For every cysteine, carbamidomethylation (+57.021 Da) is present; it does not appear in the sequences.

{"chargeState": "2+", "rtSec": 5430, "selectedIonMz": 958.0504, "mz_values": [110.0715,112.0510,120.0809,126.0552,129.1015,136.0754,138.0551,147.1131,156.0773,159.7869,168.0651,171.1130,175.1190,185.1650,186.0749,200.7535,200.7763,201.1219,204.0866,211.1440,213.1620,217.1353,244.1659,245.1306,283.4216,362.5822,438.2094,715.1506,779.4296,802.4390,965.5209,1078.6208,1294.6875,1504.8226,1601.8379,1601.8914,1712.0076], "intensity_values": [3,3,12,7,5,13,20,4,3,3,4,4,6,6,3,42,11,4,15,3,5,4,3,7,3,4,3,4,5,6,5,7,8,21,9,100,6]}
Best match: VITPPITDLSVVGTYIAR 0.90
Modifications: none | Chemical formula: C88H147N21O26 | Monoisotopic mass: 1914.0826 Da | Error: +1.9 ppm | Matched intensity: 48% | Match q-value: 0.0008 | Source protein: Integral membrane protein 2 (LOC409366, A0A7M7MVN9) | Organism: Apis mellifera | Precursor neutral mass: 1914.086 Da | Residues the ladder does not order: V1-I2, P5-I6, T7-D8, L9-V11, V12-A17
Identified fragments: {"immonium Y": 136.0754, "y1": 175.1190, "a2": 185.1650, "internal LS": 201.1219, "internal PI": 211.1440, "b2": 213.1620, "y7": 779.4296, "y10": 1078.6208, "y12": 1294.6875, "y14": 1504.8226, "y15": 1601.8914}

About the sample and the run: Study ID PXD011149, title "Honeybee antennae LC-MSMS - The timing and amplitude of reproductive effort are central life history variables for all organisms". Organism(s): Apis mellifera. Digestion enzyme: trypsin. For these measurements the instrument was Q Exactive.